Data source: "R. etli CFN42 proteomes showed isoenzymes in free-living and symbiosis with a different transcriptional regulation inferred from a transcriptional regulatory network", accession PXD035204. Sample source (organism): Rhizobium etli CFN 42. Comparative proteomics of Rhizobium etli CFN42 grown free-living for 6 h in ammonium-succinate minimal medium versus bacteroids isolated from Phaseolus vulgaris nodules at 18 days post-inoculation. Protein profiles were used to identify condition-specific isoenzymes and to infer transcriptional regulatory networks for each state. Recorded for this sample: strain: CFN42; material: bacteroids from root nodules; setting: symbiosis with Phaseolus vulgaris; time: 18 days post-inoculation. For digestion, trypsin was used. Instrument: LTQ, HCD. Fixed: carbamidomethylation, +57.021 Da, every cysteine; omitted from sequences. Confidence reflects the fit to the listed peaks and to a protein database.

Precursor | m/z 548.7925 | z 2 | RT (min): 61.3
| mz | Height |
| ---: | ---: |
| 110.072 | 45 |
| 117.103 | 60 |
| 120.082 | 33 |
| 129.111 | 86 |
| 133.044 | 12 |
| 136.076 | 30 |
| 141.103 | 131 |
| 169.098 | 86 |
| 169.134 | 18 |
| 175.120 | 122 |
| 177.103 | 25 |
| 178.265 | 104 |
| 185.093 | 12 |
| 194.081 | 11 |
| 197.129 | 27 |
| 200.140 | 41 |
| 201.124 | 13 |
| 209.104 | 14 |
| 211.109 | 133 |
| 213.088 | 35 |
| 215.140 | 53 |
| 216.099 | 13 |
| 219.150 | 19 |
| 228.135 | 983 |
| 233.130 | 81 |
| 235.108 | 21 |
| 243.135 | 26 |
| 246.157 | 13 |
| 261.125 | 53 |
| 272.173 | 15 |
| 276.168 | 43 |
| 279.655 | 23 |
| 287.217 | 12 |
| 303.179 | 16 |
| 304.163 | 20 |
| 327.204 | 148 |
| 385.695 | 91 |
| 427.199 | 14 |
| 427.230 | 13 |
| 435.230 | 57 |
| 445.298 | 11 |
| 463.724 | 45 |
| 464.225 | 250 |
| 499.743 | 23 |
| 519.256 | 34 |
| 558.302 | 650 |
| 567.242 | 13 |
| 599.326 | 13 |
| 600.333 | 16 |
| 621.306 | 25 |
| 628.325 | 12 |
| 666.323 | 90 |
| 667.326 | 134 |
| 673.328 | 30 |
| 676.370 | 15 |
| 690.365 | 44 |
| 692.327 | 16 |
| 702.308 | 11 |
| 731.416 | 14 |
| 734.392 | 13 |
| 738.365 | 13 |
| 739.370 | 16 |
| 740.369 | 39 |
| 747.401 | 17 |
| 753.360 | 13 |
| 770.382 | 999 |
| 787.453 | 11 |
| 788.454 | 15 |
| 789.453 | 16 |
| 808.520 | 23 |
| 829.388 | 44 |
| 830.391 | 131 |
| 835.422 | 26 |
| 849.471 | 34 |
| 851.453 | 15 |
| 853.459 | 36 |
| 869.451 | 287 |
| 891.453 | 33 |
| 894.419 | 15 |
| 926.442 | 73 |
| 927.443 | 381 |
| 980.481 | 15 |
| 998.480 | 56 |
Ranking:
- VQVPDPASGAR (secure)
Modifications: none
Formula: C46H77N15O16
Calculated monoisotopic mass: 1095.5673 Da
Precursor mass error: +2.9 ppm
Intensity explained: 60%
Bond coverage: 7 of 10
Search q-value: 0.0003
Source protein: Hypothetical conserved protein (RHE_PE00129, Q2K0C2)
Fragment assignments:
int. PA-CO 141.103
int. PA 169.098
int. VP-CO 169.134
y1 175.120
int. PD-CO 185.093
int. VP 197.129
a2 200.140
b2-NH3 211.109
int. PD 213.088
int. ASG 216.099
b2 228.135
y2 246.157
y6++ 279.655
y3 303.179
b3 327.204
y8++ 385.695
y9++ 435.230
y6 558.302
y7 673.328
y8-NH3 753.360
y8 770.382
y9 869.451
y10-NH3 980.481